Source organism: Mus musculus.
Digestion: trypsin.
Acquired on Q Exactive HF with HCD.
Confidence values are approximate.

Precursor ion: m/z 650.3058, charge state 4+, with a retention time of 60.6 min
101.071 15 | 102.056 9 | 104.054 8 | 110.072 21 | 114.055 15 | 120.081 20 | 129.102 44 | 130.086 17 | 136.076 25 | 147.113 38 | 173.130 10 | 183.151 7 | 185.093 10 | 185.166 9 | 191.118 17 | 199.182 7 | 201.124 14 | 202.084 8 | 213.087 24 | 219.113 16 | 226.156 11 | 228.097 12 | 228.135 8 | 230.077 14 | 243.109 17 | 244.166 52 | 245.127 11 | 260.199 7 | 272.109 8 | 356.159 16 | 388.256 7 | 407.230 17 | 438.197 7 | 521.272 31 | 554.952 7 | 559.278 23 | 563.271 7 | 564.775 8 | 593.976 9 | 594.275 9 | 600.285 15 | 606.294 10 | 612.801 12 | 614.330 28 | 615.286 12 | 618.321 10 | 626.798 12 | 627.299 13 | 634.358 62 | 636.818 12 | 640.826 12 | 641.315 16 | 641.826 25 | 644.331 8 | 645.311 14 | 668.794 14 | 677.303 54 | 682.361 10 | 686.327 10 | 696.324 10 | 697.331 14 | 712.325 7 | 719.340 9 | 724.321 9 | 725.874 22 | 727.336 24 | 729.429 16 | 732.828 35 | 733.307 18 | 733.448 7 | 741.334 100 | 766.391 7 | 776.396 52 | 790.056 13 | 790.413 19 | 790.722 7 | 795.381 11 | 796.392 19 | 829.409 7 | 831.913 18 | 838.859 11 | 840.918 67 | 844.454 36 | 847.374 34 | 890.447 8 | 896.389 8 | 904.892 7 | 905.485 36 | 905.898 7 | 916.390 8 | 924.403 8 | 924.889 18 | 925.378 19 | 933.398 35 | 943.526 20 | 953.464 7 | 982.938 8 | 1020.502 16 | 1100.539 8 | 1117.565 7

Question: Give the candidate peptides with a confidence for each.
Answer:
1. NDVCRPGRYYEQPDN[+0.9840]GVLNYPK (0.98)

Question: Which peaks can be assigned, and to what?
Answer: 101.07 is Imm-Q, 102.06 is Imm-E, 129.10 is y1-H2O, 130.09 is y1-NH3, 136.08 is Imm-Y, 147.11 is y1, 202.08 is a2, 226.16 is y2-H2O, 230.08 is b2, 244.17 is y2, 407.23 is y3, 521.27 is y4, 559.28 is y10++, 634.36 is y5, 668.79 is b11-NH3++, 677.30 is b11++, 724.32 is b7-H2O, 732.83 is b12-NH3++, 741.33 is b12++, 838.86 is b14-NH3++, 847.37 is b14++, 904.89 is b15++, 924.40 is b16-H2O++, 924.89 is b16-NH3++, 933.40 is b16++, 982.94 is b17++, 1020.50 is y9, 1100.54 is y10-NH3, 1117.57 is y10

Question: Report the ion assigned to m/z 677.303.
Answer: At m/z 677.303: b11++, corresponding to the first 11 residues (NDVCRPGRYYE), charge 2+.